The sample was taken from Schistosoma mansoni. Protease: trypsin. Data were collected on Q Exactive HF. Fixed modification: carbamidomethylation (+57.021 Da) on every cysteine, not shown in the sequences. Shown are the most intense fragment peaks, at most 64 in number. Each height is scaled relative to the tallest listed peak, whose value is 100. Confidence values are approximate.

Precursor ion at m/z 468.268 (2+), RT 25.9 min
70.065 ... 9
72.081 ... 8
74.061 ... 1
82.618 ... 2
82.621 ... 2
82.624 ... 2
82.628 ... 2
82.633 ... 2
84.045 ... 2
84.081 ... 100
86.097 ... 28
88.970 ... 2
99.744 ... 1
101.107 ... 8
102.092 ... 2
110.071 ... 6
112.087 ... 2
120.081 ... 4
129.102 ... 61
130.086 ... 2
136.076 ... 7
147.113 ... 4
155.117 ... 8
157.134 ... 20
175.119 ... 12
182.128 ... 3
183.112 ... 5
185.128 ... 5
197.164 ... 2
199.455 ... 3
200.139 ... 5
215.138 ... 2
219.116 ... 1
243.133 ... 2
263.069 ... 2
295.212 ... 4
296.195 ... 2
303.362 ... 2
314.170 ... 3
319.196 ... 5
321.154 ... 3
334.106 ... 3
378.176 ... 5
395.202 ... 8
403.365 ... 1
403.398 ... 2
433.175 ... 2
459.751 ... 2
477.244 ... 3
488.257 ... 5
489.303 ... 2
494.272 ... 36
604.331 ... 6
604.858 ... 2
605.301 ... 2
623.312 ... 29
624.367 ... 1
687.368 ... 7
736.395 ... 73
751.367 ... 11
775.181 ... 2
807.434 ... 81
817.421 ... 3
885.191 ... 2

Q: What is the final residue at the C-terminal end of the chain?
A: It is arginine (R).

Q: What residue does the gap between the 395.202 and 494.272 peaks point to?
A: It works out to 99.070, which fits valine (V) (residue mass 99.068).

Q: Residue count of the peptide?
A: It contains 8 residues.

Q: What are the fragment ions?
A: 175.119 is y1, 395.202 is y3, 494.272 is y4, 623.312 is y5, 736.395 is y6, 807.434 is y7, 200.139 is b2, 321.154 is y2-NH3, 378.176 is y3-NH3, 477.244 is y4-NH3, 605.301 is y5-H2O, 182.128 is b2-H2O, 183.112 is b2-NH3, 295.212 is b3-H2O, 296.195 is b3-NH3, 101.107 is a1, 459.751 is p-NH3 2+, 157.134 is internal AL-CO, 185.128 is internal AL, 215.138 is internal LE-CO, 243.133 is internal LE, 314.170 is internal ALE, 72.081 is immonium V, 84.045 is immonium E-H2O, 84.081 is immonium K-NH3, 86.097 is immonium L/I, 112.087 is immonium R-NH3, 136.076 is immonium Y

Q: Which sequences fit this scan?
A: {"KALEVGYR": "99%"}